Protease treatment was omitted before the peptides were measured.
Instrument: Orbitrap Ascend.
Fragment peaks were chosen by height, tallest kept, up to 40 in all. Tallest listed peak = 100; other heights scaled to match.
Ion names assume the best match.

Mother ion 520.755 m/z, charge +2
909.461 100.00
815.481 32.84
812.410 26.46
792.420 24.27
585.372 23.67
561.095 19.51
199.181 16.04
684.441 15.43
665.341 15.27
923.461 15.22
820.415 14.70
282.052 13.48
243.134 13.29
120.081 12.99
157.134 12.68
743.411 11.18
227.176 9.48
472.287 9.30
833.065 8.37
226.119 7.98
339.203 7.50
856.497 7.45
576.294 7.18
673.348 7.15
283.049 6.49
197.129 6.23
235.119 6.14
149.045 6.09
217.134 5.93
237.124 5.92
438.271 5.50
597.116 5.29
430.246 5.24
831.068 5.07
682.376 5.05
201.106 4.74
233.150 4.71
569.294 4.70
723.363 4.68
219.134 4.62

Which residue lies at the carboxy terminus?
Alanine, i.e. A.

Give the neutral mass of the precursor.
(m/z − 1.00728) × 2 = 1039.495 Da.

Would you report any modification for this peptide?
No, there is none to report.

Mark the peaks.
- y2+ +FA, 237.124
- y6+, 665.341
- y7+ +F, 812.410
- y8+ +P, 909.461
- a2+, 201.106
- int PFGK, 430.246
- int PFGKGW, 673.348
- imm. F, 120.081

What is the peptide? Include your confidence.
{"MPFGKGWFA": 0.99}
Likely co-fragmented peptide: LLMVLSPRL, 2+, precursor 521.33. Ions: b2+ 227.176, y4+ 472.287, y5+ 585.372, y6+ 684.441, y7+ 815.481